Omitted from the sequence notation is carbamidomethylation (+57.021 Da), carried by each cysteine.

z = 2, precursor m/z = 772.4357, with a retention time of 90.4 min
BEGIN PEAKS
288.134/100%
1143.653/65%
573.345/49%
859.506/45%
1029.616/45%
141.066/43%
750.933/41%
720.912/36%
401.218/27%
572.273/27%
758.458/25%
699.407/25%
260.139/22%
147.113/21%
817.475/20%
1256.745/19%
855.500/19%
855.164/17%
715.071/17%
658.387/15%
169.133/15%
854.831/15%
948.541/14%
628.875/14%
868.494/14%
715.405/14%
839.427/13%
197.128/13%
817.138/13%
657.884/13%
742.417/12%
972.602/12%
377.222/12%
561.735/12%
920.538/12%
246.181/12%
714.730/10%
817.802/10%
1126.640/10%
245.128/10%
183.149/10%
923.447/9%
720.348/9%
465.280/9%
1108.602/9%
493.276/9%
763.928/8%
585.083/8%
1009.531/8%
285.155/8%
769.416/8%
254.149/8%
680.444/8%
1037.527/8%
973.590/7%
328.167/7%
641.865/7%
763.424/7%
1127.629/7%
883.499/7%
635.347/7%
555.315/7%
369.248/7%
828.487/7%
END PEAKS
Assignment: [+43.0058]-PFLNGLTGKPVMVK [near certain, 99%]
Mods: carbamylation on the N-terminus; Calculated mass: 1542.8592 Da; Matched intensity: 51%; Cleavages seen: 10 of 13; Species: Homo sapiens; Order taken from the database: G5-L6, G8-K9, P10-V11
Fragment ions: 147.113 is y1, 246.181 is y2, 377.222 is y3, 573.345 is y5, 758.458 is y7, 859.506 is y8, 1029.616 is y10, 1143.653 is y11, 1256.745 is y12, 628.875 is y12++, 141.066 is b1, 288.134 is b2, 401.218 is b3, 1126.640 is y11-NH3, 260.139 is a2, 763.424 is parent-H2O++, 763.928 is parent-NH3++, 169.133 is int(PV-CO), 197.128 is int(PV), 285.155 is int(LNG), 328.167 is int(PVM)

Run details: Sample source (organism): Homo sapiens. Cleaved with trypsin. Frag. method: HCD.